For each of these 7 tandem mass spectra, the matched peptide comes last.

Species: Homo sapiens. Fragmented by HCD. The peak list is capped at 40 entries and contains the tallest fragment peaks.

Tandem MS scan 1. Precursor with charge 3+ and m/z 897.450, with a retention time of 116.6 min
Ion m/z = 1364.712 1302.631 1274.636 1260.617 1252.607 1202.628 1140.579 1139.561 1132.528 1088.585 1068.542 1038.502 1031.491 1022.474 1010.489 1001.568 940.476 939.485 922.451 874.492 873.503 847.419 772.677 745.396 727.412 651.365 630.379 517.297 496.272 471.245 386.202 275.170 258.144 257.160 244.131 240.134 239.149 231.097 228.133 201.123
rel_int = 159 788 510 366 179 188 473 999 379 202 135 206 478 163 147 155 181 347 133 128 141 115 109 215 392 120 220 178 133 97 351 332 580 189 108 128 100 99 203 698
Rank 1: AVTELGRPDAEYWNSQKDLLEQK (0.99)
Fragment assignments:
* 275.17 = y(2)
* 517.30 = y(4)
* 630.38 = y(5)
* 745.40 = y(6)
* 873.50 = y(7)
* 1001.57 = y(8)
* 1088.59 = y(9)
* 1202.63 = y(10)
* 1260.62 = y(21)^2+
* 727.41 = b(7)
* 939.49 = b(9)
* 1139.56 = b(11)
* 1302.63 = b(12)
* 257.16 = y(2)-H2O
* 258.14 = y(2)-NH3
* 386.20 = y(3)-H2O
* 496.27 = b(5)-H2O
* 922.45 = b(9)-NH3
* 1022.47 = b(18)-NH3^2+
* 1274.64 = a(12)
* 201.12 = internal VT
* 231.10 = internal TE
* 244.13 = internal KD
* 471.25 = internal DLLE

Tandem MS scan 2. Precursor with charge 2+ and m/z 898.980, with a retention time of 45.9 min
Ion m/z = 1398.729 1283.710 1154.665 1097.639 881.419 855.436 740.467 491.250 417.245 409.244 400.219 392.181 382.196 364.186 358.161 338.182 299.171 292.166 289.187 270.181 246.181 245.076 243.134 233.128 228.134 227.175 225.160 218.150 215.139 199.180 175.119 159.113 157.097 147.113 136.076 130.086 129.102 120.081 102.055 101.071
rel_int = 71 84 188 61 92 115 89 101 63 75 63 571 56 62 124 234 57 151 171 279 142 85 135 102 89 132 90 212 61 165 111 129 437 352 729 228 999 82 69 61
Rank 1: (carb)-LLEDEGGSGRPLLQAAK (0.99)
Fragment assignments:
* 147.11 = y(1)
* 218.15 = y(2)
* 289.19 = y(3)
* 417.25 = y(4)
* 740.47 = y(7)
* 1097.64 = y(11)
* 1154.67 = y(12)
* 1283.71 = y(13)
* 1398.73 = y(14)
* 157.10 = b(1)
* 270.18 = b(2)
* 130.09 = y(1)-NH3
* 400.22 = y(4)-NH3
* 129.10 = a(1)
* 199.18 = internal LL-CO
* 215.14 = internal LE-CO
* 227.18 = internal LL
* 243.13 = internal LE
* 245.08 = internal ED
* 358.16 = internal LED
* 101.07 = imm(Q)
* 102.06 = imm(E)

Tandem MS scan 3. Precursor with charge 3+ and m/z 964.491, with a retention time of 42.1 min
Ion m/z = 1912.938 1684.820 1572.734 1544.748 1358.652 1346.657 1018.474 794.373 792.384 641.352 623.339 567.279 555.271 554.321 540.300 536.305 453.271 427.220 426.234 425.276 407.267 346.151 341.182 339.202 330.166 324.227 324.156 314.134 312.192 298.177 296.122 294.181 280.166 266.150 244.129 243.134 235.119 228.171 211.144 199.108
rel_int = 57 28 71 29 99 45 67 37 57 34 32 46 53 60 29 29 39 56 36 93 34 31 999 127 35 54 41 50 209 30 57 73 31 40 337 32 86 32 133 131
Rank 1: TPILESPLQPSELQPHYVASHPEPPAG (0.90)
Fragment assignments:
* 244.13 = y(3)
* 341.18 = y(4)
* 567.28 = y(6)
* 1358.65 = y(13)
* 199.11 = b(2)
* 312.19 = b(3)
* 425.28 = b(4)
* 554.32 = b(5)
* 641.35 = b(6)
* 294.18 = b(3)-H2O
* 407.27 = b(4)-H2O
* 536.31 = b(5)-H2O
* 623.34 = b(6)-H2O
* 211.14 = internal PI
* 235.12 = internal PH
* 243.13 = internal LE
* 266.15 = internal PPA
* 280.17 = internal SPL-H2O
* 296.12 = internal ESP-H2O
* 298.18 = internal SPL
* 314.13 = internal ESP
* 324.16 = internal PEP
* 324.23 = internal PIL
* 330.17 = internal LES
* 339.20 = internal PLQ
* 426.23 = internal SPLQ
* 427.22 = internal LESP
* 453.27 = internal PILE
* 540.30 = internal PILES

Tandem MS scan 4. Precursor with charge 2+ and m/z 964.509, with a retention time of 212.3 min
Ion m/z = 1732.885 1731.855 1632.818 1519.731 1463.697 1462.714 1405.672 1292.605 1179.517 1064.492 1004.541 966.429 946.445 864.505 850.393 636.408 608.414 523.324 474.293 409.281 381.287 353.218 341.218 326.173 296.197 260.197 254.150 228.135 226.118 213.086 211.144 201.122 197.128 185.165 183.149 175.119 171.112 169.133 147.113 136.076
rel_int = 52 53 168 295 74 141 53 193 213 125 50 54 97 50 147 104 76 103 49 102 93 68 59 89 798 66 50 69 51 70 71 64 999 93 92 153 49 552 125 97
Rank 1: PVVIGGLLDVDC(cam)SEDVIK (0.99)
Fragment assignments:
* 147.11 = y(1)
* 260.20 = y(2)
* 474.29 = y(4)
* 850.39 = y(7)
* 1064.49 = y(9)
* 1179.52 = y(10)
* 1292.61 = y(11)
* 1462.71 = y(13)
* 1519.73 = y(14)
* 1632.82 = y(15)
* 197.13 = b(2)
* 296.20 = b(3)
* 409.28 = b(4)
* 523.32 = b(6)
* 636.41 = b(7)
* 169.13 = a(2)
* 381.29 = a(4)
* 608.41 = a(7)
* 171.11 = internal IG
* 228.14 = internal IGG
* 341.22 = internal IGGL

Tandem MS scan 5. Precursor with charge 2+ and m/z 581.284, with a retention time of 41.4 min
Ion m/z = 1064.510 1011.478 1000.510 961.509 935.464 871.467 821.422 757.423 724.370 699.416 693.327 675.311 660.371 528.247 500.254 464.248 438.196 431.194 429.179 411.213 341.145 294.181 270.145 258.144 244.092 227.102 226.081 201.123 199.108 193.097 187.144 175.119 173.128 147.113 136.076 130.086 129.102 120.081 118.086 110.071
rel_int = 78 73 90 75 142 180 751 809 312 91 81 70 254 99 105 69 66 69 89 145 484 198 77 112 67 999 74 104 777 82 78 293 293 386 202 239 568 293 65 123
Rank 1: PENPPSM(ox)VFK (0.99)
Fragment assignments:
* 147.11 = y(1)
* 294.18 = y(2)
* 724.37 = y(6)
* 821.42 = y(7)
* 411.21 = y(7)^2+
* 935.46 = y(8)
* 1064.51 = y(9)
* 227.10 = b(2)
* 341.15 = b(3)
* 438.20 = b(4)
* 129.10 = y(1)-H2O
* 130.09 = y(1)-NH3
* 660.37 = y(6)-CH4SO
* 757.42 = y(7)-CH4SO
* 871.47 = y(8)-CH4SO
* 1000.51 = y(9)-CH4SO
* 199.11 = a(2)
* 226.08 = internal EN-H2O
* 244.09 = internal EN
* 429.18 = internal PPSM(ox)
* 431.19 = internal PSM(ox)V
* 528.25 = internal PPSM(ox)V
* 675.31 = internal PPSM(ox)VF
* 120.08 = imm(F)

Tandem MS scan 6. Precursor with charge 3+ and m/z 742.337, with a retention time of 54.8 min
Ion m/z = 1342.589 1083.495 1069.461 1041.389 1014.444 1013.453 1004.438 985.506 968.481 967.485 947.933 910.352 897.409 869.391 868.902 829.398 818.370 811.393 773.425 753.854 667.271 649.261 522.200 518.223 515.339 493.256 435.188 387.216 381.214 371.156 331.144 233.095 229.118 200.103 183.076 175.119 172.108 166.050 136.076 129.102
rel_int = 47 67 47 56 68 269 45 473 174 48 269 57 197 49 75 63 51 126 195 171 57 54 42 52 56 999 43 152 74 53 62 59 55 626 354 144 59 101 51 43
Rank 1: AQMTGTEFMQDPDEEALRR (0.99)
Fragment assignments:
* 175.12 = y(1)
* 515.34 = y(4)
* 773.43 = y(6)
* 387.22 = y(6)^2+
* 985.51 = y(8)
* 493.26 = y(8)^2+
* 753.85 = y(12)^2+
* 818.37 = y(13)^2+
* 868.90 = y(14)^2+
* 897.41 = y(15)^2+
* 947.93 = y(16)^2+
* 1013.45 = y(17)^2+
* 200.10 = b(2)
* 331.14 = b(3)
* 968.48 = y(8)-NH3
* 1004.44 = y(17)-H2O^2+
* 183.08 = b(2)-NH3
* 172.11 = a(2)
* 233.10 = internal MT
* 435.19 = internal GTEF
* 522.20 = internal FMQD

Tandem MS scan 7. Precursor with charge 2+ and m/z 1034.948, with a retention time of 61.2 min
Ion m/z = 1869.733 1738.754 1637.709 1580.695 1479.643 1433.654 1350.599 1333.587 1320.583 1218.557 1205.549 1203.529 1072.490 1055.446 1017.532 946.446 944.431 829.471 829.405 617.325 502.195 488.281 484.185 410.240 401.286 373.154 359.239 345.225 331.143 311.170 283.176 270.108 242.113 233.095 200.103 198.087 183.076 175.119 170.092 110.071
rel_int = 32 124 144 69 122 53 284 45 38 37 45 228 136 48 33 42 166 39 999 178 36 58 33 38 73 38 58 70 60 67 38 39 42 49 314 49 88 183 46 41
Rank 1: AQMTGTEFMQDPDEEALR (0.99)
Fragment assignments:
* 175.12 = y(1)
* 359.24 = y(3)
* 488.28 = y(4)
* 617.33 = y(5)
* 829.41 = y(7)
* 944.43 = y(8)
* 1072.49 = y(9)
* 1203.53 = y(10)
* 1350.60 = y(11)
* 1479.64 = y(12)
* 1580.70 = y(13)
* 1637.71 = y(14)
* 1738.75 = y(15)
* 200.10 = b(2)
* 331.14 = b(3)
* 183.08 = b(2)-NH3
* 233.10 = internal MT